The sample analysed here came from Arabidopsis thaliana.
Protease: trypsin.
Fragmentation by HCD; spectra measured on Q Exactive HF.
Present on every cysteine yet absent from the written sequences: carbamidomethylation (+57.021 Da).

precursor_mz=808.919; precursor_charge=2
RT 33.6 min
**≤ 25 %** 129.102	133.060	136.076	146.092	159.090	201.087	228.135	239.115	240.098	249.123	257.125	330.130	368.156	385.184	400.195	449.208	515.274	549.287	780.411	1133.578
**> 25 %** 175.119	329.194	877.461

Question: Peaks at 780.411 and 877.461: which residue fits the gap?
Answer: Gap of 97.050 observed, consistent with residue mass 97.053 for proline (P).

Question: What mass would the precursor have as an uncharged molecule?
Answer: 1615.823 Da. Working: subtract the proton mass 1.00728 from the m/z, then multiply by 2.

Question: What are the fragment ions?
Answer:
y1 175.119
y3 329.194
y4 515.274
y7 780.411
y8 877.461
y10 1133.578
b2 228.135
int. QQ 257.125
int. QQQ 385.184
imm. W 159.090

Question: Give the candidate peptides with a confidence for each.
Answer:
#1 VQQQQQPPPAWPGR [secure]

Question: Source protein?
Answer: 1-deoxy-D-xylulose 5-phosphate reductoisomerase, chloroplastic (DXR, Q9XFS9), residues 54 to 67; it is shared, with other genes numbering 4.